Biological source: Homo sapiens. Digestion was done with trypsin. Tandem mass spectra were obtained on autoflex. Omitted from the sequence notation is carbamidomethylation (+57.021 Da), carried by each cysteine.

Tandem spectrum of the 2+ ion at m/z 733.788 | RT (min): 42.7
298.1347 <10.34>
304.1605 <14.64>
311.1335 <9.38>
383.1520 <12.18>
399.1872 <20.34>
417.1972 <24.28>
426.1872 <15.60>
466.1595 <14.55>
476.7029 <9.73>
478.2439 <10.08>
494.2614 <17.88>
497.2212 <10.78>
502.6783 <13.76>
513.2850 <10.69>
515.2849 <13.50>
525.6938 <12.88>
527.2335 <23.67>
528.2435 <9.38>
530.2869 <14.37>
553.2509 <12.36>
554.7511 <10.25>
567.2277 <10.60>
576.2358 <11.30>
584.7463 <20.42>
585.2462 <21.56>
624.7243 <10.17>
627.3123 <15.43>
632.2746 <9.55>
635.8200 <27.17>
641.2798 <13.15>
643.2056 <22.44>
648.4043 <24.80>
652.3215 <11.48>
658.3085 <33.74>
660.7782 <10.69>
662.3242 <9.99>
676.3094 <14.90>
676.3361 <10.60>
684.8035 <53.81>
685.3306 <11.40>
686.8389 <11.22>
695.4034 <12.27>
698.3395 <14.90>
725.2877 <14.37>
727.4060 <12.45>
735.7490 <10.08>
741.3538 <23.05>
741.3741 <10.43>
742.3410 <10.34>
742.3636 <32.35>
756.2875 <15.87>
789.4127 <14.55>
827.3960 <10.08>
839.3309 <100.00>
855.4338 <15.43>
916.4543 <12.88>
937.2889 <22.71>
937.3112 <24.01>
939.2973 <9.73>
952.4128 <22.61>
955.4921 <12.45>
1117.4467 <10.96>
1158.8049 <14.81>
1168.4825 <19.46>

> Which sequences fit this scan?
  SLDTIT[Phospho]LS[Phospho]GDER (0.99)

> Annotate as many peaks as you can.
  298.1347 b3-H2O
  304.1605 y2
  399.1872 b4-H2O
  417.1972 b4
  476.7029 y8-H3PO4^2
  525.6938 y8^2
  527.2335 y9-H3PO4^2
  530.2869 b5
  584.7463 y10-H3PO4^2
  585.2462 y10-H3PO4^2 M+1
  624.7243 y10-H2O^2
  641.2798 y11-H3PO4^2
  643.2056 y5
  658.3085 y6-H3PO4
  684.8035 p-H3PO4^2
  725.2877 p-NH3^2
  756.2875 y6
  839.3309 y7-H3PO4
  937.3112 y7
  952.4128 y8-H3PO4
  1168.4825 y10-H3PO4

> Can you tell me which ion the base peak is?
m/z 839.3309 is labelled y7-H3PO4, which refers to the last 7 residues (TLSGDER), charge 1+ after loss of phosphoric acid.

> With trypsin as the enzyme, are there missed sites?
Missed cleavages: none.